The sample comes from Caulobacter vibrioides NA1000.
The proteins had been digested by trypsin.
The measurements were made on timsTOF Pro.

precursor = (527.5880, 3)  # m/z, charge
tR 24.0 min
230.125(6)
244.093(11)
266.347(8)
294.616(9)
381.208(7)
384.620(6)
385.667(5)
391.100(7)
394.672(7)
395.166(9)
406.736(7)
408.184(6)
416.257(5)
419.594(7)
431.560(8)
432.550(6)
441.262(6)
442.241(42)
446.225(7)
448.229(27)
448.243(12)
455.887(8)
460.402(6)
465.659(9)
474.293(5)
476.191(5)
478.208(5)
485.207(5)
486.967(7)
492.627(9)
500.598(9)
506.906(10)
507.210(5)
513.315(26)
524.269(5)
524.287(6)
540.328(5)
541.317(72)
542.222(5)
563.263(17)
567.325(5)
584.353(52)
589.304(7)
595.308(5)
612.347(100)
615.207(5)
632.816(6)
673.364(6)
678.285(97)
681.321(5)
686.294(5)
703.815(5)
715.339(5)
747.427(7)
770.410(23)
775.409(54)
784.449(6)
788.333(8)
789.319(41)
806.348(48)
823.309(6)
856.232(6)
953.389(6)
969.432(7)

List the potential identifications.
RDLGVAYQDDC(+57.02)IR - 99%

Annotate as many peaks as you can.
* 612.347 = b6
* 678.285 = y5
* 541.317 = b5
* 775.409 = b7
* 584.353 = a6
* 806.348 = y6
* 442.241 = b4
* 789.319 = y6-NH3
* 448.229 = y3
* 513.315 = a5
* 563.263 = y4
* 244.093 = int(QD)
* 395.166 = y6-NH3++
* 788.333 = y6-H2O
* 394.672 = y6-H2O++
* 524.287 = b5-NH3
* 703.815 = b12++
* 485.207 = y7++
* 595.308 = b6-NH3

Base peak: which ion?
The peak at m/z 612.347 belongs to b6, i.e. the first 6 residues (RDLGVA), charge 1+.